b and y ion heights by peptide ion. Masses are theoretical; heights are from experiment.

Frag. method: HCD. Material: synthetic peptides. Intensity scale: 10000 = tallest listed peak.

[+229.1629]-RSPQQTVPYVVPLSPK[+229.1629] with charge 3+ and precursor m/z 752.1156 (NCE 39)
237.168 400 = y2++
280.684 200 = y3++
349.711 300 = b4++
376.276 2700 = y1
385.752 700 = y5++
386.271 400 = b1
413.740 1200 = b5++
464.264 3999 = b6++
473.328 10000 = y2
513.798 5601 = b7++
560.361 4800 = y3
562.325 2700 = b8++
570.356 100 = b3
643.856 5498 = b9++
673.445 1400 = y4
693.391 2400 = b10++
698.415 200 = b4
742.925 600 = b11++
770.497 6602 = y5
826.473 200 = b5
869.566 700 = y6
927.521 600 = b6
968.634 200 = y7
1026.589 1300 = b7
1228.750 100 = y9
1286.705 300 = b9
1385.774 300 = b10
1484.842 200 = b11

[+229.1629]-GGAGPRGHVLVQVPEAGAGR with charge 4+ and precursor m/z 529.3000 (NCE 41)
175.119 800 = y1
232.140 200 = y2
303.178 100 = y3
307.173 500 = b8+++
329.169 1600 = y7++
340.196 500 = b9+++
360.199 1000 = y4
363.216 200 = b6++
377.891 500 = b10+++
391.727 200 = b7++
410.914 100 = b11+++
415.250 100 = b3
431.236 4600 = y5
453.600 100 = b12+++
460.257 8799 = b8++
472.272 100 = b4
509.791 10000 = b9++
560.279 2100 = y6
566.333 9399 = b10++
615.867 4399 = b11++
657.331 7500 = y7
679.896 2900 = b12++
756.400 600 = y8
884.458 200 = y9
919.506 100 = b8

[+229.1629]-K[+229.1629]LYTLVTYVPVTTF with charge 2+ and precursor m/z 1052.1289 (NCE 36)
166.086 500 = y1
267.134 800 = y2
368.182 700 = y3
564.303 1600 = y5
587.428 1500 = b1
639.415 10000 = b7++
663.371 100 = y6
700.512 900 = b2
720.947 1500 = b8++
770.481 700 = b9++
863.576 700 = b3
964.623 900 = b4
1077.707 1300 = b5
1176.776 1400 = b6
1277.823 1200 = b7
1440.887 600 = b8
1539.955 500 = b9

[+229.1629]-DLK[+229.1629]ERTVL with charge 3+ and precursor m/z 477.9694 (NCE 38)
132.102 3000 = y1
231.170 1500 = y2
345.197 6099 = b1
408.273 10000 = b3++
458.281 1000 = b2
472.794 7300 = b4++
487.813 2400 = y6++
488.319 3201 = y4
544.355 5898 = y7++
550.845 500 = b5++
601.369 400 = b6++
617.362 600 = y5

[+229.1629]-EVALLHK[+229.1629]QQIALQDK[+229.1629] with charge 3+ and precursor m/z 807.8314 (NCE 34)
359.213 6699 = b1
376.276 10000 = y1
458.281 4299 = b2
491.303 2500 = y2
529.318 8101 = b3
619.361 3101 = y3
625.405 3201 = b7++
642.402 8901 = b4
689.435 2800 = b8++
732.445 3101 = y4
753.464 5298 = b9++
755.486 6899 = b5
765.474 1899 = y9++
803.482 5000 = y5
810.006 2500 = b10++
834.004 1899 = y10++
845.524 2300 = b11++
890.546 1000 = y11++
892.545 2200 = b6
902.066 800 = b12++
916.567 2200 = y6
947.088 600 = y12++
966.096 500 = b13++
982.607 900 = y13++
1023.609 1500 = b14++
1032.141 700 = y14++
1044.625 1400 = y7
1172.684 1600 = y8
1249.803 300 = b7
1377.862 200 = b8
1505.920 300 = b9
1529.942 300 = y9
1619.005 200 = b10
1667.000 100 = y10
1690.042 100 = b11

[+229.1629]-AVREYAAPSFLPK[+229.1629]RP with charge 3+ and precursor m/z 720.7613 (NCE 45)
116.071 2167 = y1
272.172 3000 = y2
278.692 2666 = b3++
301.207 10000 = b1
343.213 3167 = b4++
363.745 2167 = y4++
400.276 7002 = b2
424.745 2834 = b5++
460.264 2666 = b6++
495.782 5000 = b7++
544.309 2333 = b8++
556.377 2666 = b3
585.863 5000 = y8++
587.825 7500 = b9++
621.382 1666 = y9++
629.430 2666 = y3
661.359 3667 = b10++
726.482 7500 = y4
839.566 1833 = y5
919.520 2500 = b6
945.056 2500 = b13++
990.557 5332 = b7
1073.667 3501 = y7
1170.720 7500 = y8
1174.642 2500 = b9
1241.757 2167 = y9